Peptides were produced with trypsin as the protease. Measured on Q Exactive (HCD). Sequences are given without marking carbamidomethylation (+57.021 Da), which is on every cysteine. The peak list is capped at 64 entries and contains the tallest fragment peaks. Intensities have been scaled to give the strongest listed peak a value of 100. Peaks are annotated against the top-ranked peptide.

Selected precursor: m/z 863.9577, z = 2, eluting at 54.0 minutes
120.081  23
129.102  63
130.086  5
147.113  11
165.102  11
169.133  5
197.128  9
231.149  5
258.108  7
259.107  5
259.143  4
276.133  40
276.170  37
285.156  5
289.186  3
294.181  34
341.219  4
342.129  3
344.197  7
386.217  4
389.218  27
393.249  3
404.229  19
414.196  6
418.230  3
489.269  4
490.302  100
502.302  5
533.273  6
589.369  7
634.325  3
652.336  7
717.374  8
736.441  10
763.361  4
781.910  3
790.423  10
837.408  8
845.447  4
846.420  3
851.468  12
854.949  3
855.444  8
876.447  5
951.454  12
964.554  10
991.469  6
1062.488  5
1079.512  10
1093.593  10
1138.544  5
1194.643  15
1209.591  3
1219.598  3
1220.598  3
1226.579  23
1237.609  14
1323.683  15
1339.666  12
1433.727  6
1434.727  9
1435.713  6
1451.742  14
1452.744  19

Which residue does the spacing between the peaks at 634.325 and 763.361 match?
Taking the difference yields 129.036, in agreement with glutamate (E), residue mass 129.043.

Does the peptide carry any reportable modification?
None to report.

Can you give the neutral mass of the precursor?
The calculation (m/z − 1.00728) × 2 returns 1725.901 Da.

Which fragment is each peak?
Imm-F 120.081, y(1)-H2O 129.102, y(1)-NH3 130.086, y(1) 147.113, internal VP-CO 169.133, internal VP 197.128, internal QE 258.108, b(2)-NH3 259.143, b(2) 276.170, y(2) 294.181, internal FVP 344.197, b(3)-H2O 386.217, y(3) 393.249, b(3) 404.229, y(4) 490.302, b(4) 533.273, y(5) 589.369, b(5) 634.325, b(12)²⁺ 717.374, y(6) 736.441, b(6) 763.361, y(13)²⁺ 790.423, y(7) 851.468, prec-H2O²⁺ 854.949, prec-NH3²⁺ 855.444, b(7) 876.447, y(8) 964.554, b(8) 991.469, y(9) 1093.593, b(9) 1138.544, y(10) 1194.643, b(10)-H2O 1219.598, b(10)-H2O M+1 1220.598, b(10) 1237.609, y(11) 1323.683, b(12) 1433.727, y(12)-NH3 1434.727, y(12) 1451.742, y(12) M+1 1452.744

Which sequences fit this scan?
FKQETEIDFVPVFK
Posterior probability: 0.99

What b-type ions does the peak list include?
b2, b3, b4, b5, b6, b7, b8, b9, b10 and b12.

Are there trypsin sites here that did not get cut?
The sequence shows 1: after K2.